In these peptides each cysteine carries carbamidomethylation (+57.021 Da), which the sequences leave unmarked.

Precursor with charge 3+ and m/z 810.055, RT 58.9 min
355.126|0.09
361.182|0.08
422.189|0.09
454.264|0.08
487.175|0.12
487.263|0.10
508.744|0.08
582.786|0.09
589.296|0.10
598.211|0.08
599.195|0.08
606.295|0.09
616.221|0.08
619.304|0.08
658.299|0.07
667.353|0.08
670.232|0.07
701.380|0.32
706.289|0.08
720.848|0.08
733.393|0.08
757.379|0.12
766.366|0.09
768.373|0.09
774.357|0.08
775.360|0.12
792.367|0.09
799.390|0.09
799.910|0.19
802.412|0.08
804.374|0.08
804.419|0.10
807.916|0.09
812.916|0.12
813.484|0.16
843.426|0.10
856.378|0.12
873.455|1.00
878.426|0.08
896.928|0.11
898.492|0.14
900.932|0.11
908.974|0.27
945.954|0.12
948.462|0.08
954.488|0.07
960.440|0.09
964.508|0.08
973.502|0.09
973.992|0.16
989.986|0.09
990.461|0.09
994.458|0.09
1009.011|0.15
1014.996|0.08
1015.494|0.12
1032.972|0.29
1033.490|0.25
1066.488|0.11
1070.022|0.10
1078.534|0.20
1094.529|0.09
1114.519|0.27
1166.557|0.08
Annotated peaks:
- y(13) 2+, 775.360
- y(16) 2+ +VEI, 945.954
- y(19) 2+ +YSS, 1114.519
- b(7), 766.366
- b(6)-H2O, 619.304
- b(9)-H2O, 948.462
- precursor-NH3 3+, 804.374
Leading candidate: SLYSSVEISSFESEILEEHSR
Confidence: strong
Formula: C105H162N26O40
Cleavages seen: 4 of 20

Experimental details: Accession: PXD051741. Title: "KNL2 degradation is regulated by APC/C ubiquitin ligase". Sample origin: Arabidopsis thaliana. Conditions of this sample: extract: IgG bead affinity purification, in-gel tryptic digest. The digesting enzyme was trypsin. Mass spectrometer: maXis.